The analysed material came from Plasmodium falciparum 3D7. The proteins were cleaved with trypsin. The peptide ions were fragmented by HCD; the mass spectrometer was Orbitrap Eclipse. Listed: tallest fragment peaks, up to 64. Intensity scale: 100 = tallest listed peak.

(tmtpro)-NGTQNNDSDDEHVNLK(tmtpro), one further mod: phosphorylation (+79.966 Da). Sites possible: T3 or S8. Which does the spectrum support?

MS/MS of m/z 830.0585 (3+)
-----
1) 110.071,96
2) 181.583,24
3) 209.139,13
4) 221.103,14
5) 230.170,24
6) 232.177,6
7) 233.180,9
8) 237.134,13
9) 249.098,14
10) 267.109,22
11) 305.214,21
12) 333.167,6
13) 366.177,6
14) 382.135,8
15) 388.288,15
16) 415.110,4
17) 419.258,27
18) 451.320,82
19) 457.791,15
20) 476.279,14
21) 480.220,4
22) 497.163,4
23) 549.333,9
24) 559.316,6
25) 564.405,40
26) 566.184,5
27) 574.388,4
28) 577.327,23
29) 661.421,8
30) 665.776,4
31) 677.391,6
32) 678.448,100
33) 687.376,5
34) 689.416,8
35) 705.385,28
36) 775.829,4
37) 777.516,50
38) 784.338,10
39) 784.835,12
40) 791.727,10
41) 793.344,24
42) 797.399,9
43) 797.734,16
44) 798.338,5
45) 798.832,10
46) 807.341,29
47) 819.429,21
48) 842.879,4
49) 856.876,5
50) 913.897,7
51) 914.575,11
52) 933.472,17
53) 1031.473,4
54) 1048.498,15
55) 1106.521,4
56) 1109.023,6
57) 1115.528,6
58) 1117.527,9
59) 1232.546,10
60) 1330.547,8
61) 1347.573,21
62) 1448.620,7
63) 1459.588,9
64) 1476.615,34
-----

It sits on S8: (tmtpro)-NGTQNNDS(ph)DDEHVNLK(tmtpro). On the basis of b3+ at 577.327, b4+ at 705.385 and b5+ at 819.429, the site that fits is S8, not T3.

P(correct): 99%
Peak assignments:
mz,ion
110.07,immonium H
209.14,internal HV-CO
237.13,internal HV
249.10,internal EH-H2O
267.11,internal EH
305.21,cleaved tag
366.18,internal EHV
382.14,internal DEH
419.26,b1+
451.32,y1+
457.79,y5++
476.28,b2+
480.22,internal EHVN
497.16,internal DDEH
549.33,a3+
559.32,b3-H2O+
564.41,y2+
577.33,b3+
661.42,y3-NH3+
677.39,a4+
678.45,y3+
687.38,b4-H2O+
705.39,b4+
777.52,y4+
797.40,p-H3PO4+++
797.73,p-H3PO4+++ 13C
807.34,b12-H3PO4++
819.43,b5+
856.88,b13-H3PO4++
913.90,b14-H3PO4++
914.58,y5+
933.47,b6+
1031.47,b7-NH3+
1048.50,b7+
1117.53,b8-H3PO4+
1232.55,b9-H3PO4+
1347.57,b10-H3PO4+
1476.62,b11-H3PO4+